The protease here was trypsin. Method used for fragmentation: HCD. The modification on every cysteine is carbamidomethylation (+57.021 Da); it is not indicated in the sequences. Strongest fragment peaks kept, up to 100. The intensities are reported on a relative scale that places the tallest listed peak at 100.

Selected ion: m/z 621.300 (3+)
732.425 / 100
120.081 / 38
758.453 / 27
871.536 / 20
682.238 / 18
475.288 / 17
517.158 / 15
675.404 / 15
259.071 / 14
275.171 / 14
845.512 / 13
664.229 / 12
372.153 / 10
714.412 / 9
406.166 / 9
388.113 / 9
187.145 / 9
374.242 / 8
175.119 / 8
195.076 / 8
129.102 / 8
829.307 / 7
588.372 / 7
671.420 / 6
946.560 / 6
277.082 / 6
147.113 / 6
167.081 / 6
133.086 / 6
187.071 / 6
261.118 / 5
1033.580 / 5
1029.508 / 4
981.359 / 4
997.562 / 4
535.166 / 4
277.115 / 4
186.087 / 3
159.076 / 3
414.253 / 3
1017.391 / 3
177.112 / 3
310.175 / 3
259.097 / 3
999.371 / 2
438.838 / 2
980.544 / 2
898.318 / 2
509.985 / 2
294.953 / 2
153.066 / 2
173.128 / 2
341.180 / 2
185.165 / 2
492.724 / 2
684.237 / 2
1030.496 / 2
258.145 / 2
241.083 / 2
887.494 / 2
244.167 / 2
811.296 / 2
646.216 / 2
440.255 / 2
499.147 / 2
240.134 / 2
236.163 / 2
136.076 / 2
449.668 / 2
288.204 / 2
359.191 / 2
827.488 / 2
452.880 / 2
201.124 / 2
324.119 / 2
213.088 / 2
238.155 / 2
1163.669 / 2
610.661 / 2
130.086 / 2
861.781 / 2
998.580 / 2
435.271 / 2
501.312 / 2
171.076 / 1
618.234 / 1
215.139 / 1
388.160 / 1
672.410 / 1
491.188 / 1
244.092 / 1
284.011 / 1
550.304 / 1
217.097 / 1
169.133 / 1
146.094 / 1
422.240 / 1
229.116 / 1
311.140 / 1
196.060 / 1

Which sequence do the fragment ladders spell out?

The precursor appears at m/z 621.300 with charge 3+; its neutral mass is 1860.878 Da.

Reading from the C-terminal end, the y series starts at water plus a proton (19.018):
y1 147.113: +128.095 = K
y(n) 275.171: +128.058 = tentatively Q, or A + G, order unknown
y(n) 374.242: +99.071 = V
y(n) 475.288: +101.046 = T
y(n) 588.372: +113.084 = L/I
y(n) 675.404: +87.032 = S
y(n) 732.425: +57.021 = G
y(n) 845.512: +113.087 = L/I
y(n) 946.560: +101.048 = T
y(n) 1033.580: +87.020 = S
Delta (MH+ - last y): 828.31 = a stretch of undetermined residues

In the b series, reading runs from the N-terminus and begins at a proton (1.007):
b2 277.082: +276.075 = tentatively E + M(+15.99), order unknown
b4 535.166: +258.084 = perhaps E + E
b5 682.238: +147.072 = F
b6 829.307: +147.069 = F
b8 1017.391: +188.084 = tentatively S + T, order unknown

These steps get as far as [276.075 Da][258.084 Da]FFSTLGSLTV[128.058 Da]K, leaving the gaps open. Each L may be isoleucine.

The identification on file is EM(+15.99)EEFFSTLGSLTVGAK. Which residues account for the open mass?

276.075 = EM(+15.99) (calculated 276.078)
258.084 = EE (calculated 258.085)
128.058 = GA (calculated 128.059)
Total: 1860.882 Da calculated, 1860.878 Da from the precursor.

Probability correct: 99%
Interpreted peaks: y1 (147.11), y3 (275.17), y4 (374.24), y5 (475.29), y6 (588.37), y7 (675.40), y8 (732.43), y9 (845.51), y10 (946.56), y11 (1033.58), b2 (277.08), b4 (535.17), b5 (682.24), b6 (829.31), b8 (1017.39), y1-18 (129.10), y1-17 (130.09), y2-17 (201.12), y3-17 (258.15), y8-18 (714.41), y9-18 (827.49), y9-18^2 (414.25), b2-64 (213.09), b2-18 (259.07), b3-18 (388.11), b4-18 (517.16), b5-18 (664.23), b6-18 (811.30), b7-18 (898.32), b8-18 (999.37), TL-28 internal (187.15), TL internal (215.14), STLG internal (359.19), imm F (120.08)